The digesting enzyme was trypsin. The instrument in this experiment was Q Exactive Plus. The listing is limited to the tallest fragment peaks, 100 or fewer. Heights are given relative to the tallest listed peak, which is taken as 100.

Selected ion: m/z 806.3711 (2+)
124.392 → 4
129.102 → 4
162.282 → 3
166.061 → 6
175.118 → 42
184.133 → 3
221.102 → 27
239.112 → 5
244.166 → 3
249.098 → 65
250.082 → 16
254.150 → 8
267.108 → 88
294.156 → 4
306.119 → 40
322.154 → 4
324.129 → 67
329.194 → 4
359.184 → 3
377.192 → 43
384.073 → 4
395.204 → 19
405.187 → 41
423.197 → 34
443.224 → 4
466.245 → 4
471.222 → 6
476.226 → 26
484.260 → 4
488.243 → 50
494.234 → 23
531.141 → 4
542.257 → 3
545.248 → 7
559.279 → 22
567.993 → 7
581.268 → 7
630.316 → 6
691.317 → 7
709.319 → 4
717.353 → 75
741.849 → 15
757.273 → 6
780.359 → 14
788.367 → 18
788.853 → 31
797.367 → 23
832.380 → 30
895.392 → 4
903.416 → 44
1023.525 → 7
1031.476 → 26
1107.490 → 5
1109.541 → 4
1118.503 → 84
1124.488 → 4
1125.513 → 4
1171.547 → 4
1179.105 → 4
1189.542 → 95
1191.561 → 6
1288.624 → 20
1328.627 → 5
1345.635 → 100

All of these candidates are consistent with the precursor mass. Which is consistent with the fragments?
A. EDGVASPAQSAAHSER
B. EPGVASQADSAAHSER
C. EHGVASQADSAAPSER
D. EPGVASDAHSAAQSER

Best fit: C

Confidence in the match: high, 99%
Assignments:
y1 175.118
a2 239.112
b2-H2O 249.098
b2 267.108
int HGV 294.156
b3-H2O 306.119
b3 324.129
a4 395.204
b4-H2O 405.187
b4 423.197
y4-NH3 471.222
b5-H2O 476.226
y4 488.243
b5 494.234
y5-NH3 542.257
y5 559.279
b6 581.268
y6 630.316
b7-H2O 691.317
b7 709.319
y7 717.353
y15^2+ 741.849
b8 780.359
precursor-H2O^2+ 797.367
y8 832.380
b9 895.392
y9 903.416
y10 1031.476
b12-NH3 1107.490
y11 1118.503
b12 1124.488
y12-H2O 1171.547
y12 1189.542
y13 1288.624
y14-NH3 1328.627
y14 1345.635